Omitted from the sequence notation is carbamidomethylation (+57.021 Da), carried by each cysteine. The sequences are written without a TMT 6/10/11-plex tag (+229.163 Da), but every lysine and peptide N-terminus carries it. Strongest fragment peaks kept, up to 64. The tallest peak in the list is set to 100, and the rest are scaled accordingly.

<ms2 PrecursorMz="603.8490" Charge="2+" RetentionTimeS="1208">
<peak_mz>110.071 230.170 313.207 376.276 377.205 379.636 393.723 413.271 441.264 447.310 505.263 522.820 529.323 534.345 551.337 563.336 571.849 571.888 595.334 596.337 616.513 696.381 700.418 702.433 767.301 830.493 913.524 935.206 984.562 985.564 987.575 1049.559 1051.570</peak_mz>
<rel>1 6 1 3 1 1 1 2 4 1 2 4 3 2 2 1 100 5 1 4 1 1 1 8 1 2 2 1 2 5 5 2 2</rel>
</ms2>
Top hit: M[Oxidation]QPASAK
Estimated probability: 90%
Runners-up: none close
Monoisotopic mass: 1205.6844 Da; Error: -0.8 ppm; Share of listed intensity explained: 72%; Bonds covered: 5 of 6; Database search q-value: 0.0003; Protein's organism: Felis catus; Neutral mass: 1205.683 Da; Residues whose order the peaks leave open: P3-A4
Ion assignments:
m/z 230.170: intact tag
m/z 376.276: y1
m/z 377.205: b1
m/z 441.264: b2-CH4SO
m/z 447.310: y2
m/z 505.263: b2
m/z 534.345: y3
m/z 571.849: p-CH4SO 2+
m/z 595.334: p-NH3 2+
m/z 702.433: y5
m/z 830.493: y6

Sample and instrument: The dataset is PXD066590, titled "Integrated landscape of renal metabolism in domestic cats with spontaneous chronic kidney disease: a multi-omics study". The material is from Felis catus. Sample conditions: material: kidney cortex. The protein sample was treated with trypsin for digestion. The mass spectrometer was Orbitrap Fusion Lumos.